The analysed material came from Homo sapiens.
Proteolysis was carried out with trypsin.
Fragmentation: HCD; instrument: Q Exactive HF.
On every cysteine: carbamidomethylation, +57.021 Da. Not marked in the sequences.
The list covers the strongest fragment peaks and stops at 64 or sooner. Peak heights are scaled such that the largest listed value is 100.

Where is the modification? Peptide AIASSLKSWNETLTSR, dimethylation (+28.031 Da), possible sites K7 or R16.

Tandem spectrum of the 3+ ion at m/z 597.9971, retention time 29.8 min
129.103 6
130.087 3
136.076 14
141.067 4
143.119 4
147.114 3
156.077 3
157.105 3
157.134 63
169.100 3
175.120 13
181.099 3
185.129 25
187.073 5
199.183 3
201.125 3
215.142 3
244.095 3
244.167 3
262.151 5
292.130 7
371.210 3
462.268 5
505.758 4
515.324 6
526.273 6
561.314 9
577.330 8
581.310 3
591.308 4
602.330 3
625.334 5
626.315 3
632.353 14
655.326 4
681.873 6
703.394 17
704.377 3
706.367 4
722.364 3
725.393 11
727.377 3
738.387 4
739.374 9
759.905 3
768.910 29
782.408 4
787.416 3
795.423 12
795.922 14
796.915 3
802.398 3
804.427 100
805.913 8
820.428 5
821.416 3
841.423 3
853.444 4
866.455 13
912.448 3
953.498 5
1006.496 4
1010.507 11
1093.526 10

The evidence from y1 at 175.120, y5 at 577.330 and y9 at 1093.526 fits K7 and not R16. The modified site is K7, giving AIASSLK[Dimethyl]SWNETLTSR.

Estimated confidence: 90%
Peak annotations:
| m/z | ion |
|---|---|
| 157.134 | a2 |
| 175.120 | y1 |
| 185.129 | b2 |
| 201.125 | internal SL |
| 215.142 | internal TL |
| 244.095 | internal NE |
| 244.167 | internal K[Dimethyl]S |
| 262.151 | y2 |
| 577.330 | y5 |
| 625.334 | y10^2+ |
| 681.873 | y11^2+ |
| 706.367 | y6 |
| 725.393 | y12^2+ |
| 759.905 | y13-H2O^2+ |
| 768.910 | y13^2+ |
| 795.423 | y14-H2O^2+ |
| 795.922 | y14-NH3^2+ |
| 802.398 | y7-H2O |
| 804.427 | y14^2+ |
| 820.428 | y7 |
| 1006.496 | y8 |
| 1093.526 | y9 |